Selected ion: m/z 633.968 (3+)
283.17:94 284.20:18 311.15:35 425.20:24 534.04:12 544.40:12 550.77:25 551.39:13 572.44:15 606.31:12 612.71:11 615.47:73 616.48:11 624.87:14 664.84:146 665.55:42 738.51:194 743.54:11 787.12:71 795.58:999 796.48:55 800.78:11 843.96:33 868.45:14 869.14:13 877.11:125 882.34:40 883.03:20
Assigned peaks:
y9(2+)	550.77
y10(2+) +E	615.47
y11(2+) +V	664.84
y12(2+) +F	738.51
y13(2+) +N	795.58
y14(2+) +Y	877.11
b2 +FY	311.15
b3 +N	425.20
a2	283.17
Peptide call: FYNFVEYGVDK(+8)DTER(+10) [firm]
Chemical formula: C74[13C]12H120N14[15N]6O28; Calculated monoisotopic mass: 1898.8806 Da; Bond coverage: 6 of 14; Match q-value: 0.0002; Organism: Staphylococcus aureus; Measured neutral mass: 1898.882 Da

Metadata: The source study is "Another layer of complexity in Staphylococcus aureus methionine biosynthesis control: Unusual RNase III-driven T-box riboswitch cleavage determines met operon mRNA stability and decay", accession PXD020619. This sample is of Staphylococcus aureus subsp. aureus str. Newman origin. Recorded for this sample: strain: Newman; material: cells; medium: chemically defined medium without methionine; treatment: methionine addition after methionine deprivation; dose: 10 mM methionine. Proteins were proteolysed with trypsin. Expect fragment mass errors of up to 0.5 m/z.